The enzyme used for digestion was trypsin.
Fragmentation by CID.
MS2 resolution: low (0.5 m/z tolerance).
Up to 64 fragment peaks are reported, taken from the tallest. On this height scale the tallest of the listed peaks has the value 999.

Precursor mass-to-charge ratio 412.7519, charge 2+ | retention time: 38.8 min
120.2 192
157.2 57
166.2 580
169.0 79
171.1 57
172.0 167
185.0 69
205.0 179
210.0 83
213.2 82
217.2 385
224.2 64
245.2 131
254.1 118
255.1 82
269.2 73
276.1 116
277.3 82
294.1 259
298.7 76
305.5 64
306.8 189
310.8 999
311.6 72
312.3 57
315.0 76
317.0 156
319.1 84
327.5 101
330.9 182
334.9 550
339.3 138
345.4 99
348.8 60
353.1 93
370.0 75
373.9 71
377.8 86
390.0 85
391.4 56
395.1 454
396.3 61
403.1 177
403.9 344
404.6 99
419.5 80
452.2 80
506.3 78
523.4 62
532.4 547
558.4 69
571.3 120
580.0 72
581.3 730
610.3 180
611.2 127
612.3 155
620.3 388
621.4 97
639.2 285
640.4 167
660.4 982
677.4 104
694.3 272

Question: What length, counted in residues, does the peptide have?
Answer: Length: 8 residues.

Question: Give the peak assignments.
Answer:
m/z 339.3: y3
m/z 452.2: y4
m/z 523.4: y5
m/z 620.3: y6
m/z 310.8: y6^2
m/z 677.4: y7
m/z 205.0: b2
m/z 506.3: y5-NH3
m/z 403.9: prec-H2O^2
m/z 621.4: y6 iso1

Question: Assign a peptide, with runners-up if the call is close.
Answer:
1) FGPALSVK(+6.02) (0.98)

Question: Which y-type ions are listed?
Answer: y3, y4, y5, y6 and y7.

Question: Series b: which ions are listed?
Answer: b2.

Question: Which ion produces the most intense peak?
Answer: The ion observed at m/z 310.8 is y6^2. It represents the last 6 residues (PALSVK), charge 2+.

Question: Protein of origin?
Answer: Polyadenylate-binding protein 1 (Pabpc1, P29341), residues 214 to 221 (not unique: other genes encoding it, 1).